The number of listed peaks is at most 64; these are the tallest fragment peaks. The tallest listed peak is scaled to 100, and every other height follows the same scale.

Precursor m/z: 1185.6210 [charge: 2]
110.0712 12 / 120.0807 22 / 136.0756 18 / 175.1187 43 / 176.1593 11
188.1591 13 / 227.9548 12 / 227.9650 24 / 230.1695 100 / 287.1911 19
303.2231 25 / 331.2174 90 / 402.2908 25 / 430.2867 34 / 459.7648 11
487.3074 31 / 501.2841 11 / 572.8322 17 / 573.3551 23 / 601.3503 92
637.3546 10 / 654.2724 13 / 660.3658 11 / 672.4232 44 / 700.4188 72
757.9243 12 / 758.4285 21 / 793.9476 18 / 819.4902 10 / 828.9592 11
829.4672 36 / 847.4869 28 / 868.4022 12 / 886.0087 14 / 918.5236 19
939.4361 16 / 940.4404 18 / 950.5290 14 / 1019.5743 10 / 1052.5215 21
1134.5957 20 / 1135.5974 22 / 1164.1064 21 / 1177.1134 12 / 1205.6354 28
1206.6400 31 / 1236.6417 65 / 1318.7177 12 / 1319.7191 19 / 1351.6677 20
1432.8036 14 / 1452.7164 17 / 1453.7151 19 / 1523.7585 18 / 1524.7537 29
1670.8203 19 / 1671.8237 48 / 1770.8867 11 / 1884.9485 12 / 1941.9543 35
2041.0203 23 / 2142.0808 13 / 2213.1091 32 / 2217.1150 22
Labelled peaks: y1 +R at 175.1187, y5 at 654.2724, y7 +TI at 868.4022, y8 +A at 939.4361, y9 +L at 1052.5215, y11 +AI at 1236.6417, y12 +D at 1351.6677, y13 +T at 1452.7164, y14 +A at 1523.7585, y15 +F at 1670.8203, b1 +(+229.16)-T at 331.2174, b2 +V at 430.2867, b3 +G at 487.3074, b4 +N at 601.3503, b5 +V at 700.4188, b6 +F at 847.4869, b7 +A at 918.5236, b8 +T at 1019.5743, b9 +D at 1134.5957, b10 +A at 1205.6354, b11 +I at 1318.7177, a1 at 303.2231, a2 at 402.2908, a4 at 573.3551, a5 at 672.4232, a6 at 819.4902, parent-NH3^2 at 1177.1134, imm(F) at 120.0807, whole tag at 230.1695, y8 M+1 at 940.4404, b9 M+1 at 1135.5974, b10 M+1 at 1206.6400, b11 M+1 at 1319.7191, y13 M+1 at 1453.7151, y14 M+1 at 1524.7537
Candidate: (+229.16)-TVGNVFATDAILATIMC(+57.02)STR
Reliability: confident, 99%
Could also be: none in contention
Elemental formula: C99[13C]4H173N26[15N]O32S2
Calculated monoisotopic mass: 2369.2286 Da
Mass error: -0.5 ppm
Explained intensity: 67%
From protein: Eukaryotic translation initiation factor 3 subunit D-1 (eIF3d1, Q9VCK0)
Protein's organism: Drosophila melanogaster
Stretches of unproven order: T14-I15, M16-T19

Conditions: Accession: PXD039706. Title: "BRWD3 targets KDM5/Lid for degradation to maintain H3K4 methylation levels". Organism(s): Drosophila melanogaster. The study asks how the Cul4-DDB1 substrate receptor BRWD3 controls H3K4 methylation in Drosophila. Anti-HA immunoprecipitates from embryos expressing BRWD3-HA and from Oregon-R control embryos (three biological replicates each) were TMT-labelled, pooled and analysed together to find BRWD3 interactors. Conditions of this sample: material: embryos; time: 18-24 h after egg laying; extract: anti-HA immunoprecipitation; mixed conditions: BRWD3-HA IP and Oregon-R control IP, 3 replicates each. The digestion used trypsin. Measured on Orbitrap Fusion (HCD).